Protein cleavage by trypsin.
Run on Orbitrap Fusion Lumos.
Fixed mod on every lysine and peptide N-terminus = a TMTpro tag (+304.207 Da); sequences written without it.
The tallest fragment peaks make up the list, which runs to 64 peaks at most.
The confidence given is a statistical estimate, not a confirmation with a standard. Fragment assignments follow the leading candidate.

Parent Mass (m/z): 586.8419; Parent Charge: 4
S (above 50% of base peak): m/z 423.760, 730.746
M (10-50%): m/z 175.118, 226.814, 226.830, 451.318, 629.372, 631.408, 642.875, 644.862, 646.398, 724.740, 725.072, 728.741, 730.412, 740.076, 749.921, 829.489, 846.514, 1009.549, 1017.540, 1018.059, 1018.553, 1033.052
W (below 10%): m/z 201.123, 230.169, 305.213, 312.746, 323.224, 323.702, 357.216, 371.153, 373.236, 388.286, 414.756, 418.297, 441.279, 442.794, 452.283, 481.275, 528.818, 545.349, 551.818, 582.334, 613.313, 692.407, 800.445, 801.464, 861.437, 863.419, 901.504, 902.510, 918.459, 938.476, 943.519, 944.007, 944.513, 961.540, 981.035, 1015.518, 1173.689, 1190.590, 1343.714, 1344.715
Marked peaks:
y_1 175.118
y_4 545.349
y_5 646.398
y_5²⁺ 323.702
y_6²⁺ 373.236
y_7 846.514
y_7²⁺ 423.760
y_8 961.540
y_8²⁺ 481.275
y_10 1173.689
y_11²⁺ 644.862
b_1 452.283
b_2²⁺ 442.794
b_4²⁺ 528.818
b_6²⁺ 642.875
b_7²⁺ 692.407
b_8²⁺ 749.921
b_9²⁺ 800.445
y_5-NH3 629.372
y_7-NH3 829.489
y_7-H2O²⁺ 414.756
y_8-NH3 944.513
prec-H2O⁴⁺ 582.334
tag ion 305.213
Sequence: FKGDDIVDTVTLTRR (0.99)
Modified residues: only the fixed ones
Formula: C91[13C]14H176N24[15N]4O31
Precursor error: -1.0 ppm
Intensity explained: 38%
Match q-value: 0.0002
Measured neutral mass: 2343.338 Da
Residues whose order the peaks leave open: G3-D4, L12-R14
Probably mixed in: IVNLPGSEITQQR (3+, m/z 587.01): b_3 631.408, y_7 861.437, y_8 918.459, y_9 1015.518